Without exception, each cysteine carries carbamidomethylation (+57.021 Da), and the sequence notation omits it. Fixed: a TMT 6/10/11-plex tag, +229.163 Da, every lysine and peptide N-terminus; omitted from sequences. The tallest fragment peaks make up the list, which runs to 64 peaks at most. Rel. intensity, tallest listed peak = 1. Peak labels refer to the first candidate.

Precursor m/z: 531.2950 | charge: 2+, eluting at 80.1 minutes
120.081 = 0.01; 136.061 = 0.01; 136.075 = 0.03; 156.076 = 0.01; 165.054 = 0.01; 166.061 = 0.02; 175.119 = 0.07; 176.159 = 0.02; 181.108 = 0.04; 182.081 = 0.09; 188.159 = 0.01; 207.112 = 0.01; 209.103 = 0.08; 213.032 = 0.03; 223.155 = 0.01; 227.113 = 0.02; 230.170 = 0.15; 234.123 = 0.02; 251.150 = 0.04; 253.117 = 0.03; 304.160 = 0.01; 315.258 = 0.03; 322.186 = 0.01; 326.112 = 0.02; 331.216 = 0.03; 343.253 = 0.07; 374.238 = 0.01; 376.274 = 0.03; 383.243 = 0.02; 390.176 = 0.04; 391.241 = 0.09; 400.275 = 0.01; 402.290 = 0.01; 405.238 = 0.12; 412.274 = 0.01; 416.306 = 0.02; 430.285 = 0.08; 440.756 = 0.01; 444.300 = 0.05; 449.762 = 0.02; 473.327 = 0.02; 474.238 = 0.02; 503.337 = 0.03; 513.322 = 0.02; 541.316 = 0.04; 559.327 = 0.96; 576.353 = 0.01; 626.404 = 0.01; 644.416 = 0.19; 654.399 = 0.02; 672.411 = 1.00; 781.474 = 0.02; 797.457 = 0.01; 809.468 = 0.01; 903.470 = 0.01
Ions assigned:
- 672.41: b4
- 559.33: b3
- 644.42: a4
- 230.17: whole tag
- 405.24: b5++
- 182.08: y1
- 430.29: b2
- 209.10: int(HA)
- 343.25: b1
- 390.18: y3
- 541.32: b3-H2O
- 181.11: int(HA-CO)
- 251.15: int(LH)
- 253.12: y2
- 136.08: imm Y
- 315.26: a1
- 781.47: a5
- 654.40: b4-H2O
- 440.76: b6++
- 412.27: b2-H2O
- 223.16: int(LH-CO)
- 809.47: b5
- 322.19: int(LHA)
- 402.29: a2
Matches:
1. LSELHAY (0.99)
Elemental formula: C46[13C]4H77N10[15N]O14 | Error: -0.1 ppm | Share of listed intensity explained: 82% | Bond coverage: 6 of 6 | Source protein: Hemoglobin subunit zeta (HBZ, P02008) | Taxon: Homo sapiens | Peptide ends: one end was not made by the enzyme | Order not shown by the fragments: none

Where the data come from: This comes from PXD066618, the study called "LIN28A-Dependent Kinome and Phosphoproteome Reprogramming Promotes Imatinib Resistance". Species: Homo sapiens. The study compares the proteome and phosphoproteome of the K562 chronic myeloid leukemia cell line with an imatinib-resistant derivative (ImR), cultured with or without imatinib, to find mediators of tyrosine kinase inhibitor resistance. Further TMT plexes compare ImR cells with LIN28A shRNA knockdown against scrambled control, and K562 cells overexpressing LIN28A against empty vector. Each run is a high-pH fraction of one multiplexed TMT-11plex pool, so conditions are mixed within each run. Recorded for this sample: material: cells; medium: IMDM with GlutaMAX and 10% fetal bovine serum; extract: pSer/pThr phosphopeptides (Ti4+-IMAC). Peptides were generated by digestion with trypsin. How were the spectra acquired? On Q Exactive Plus, using HCD.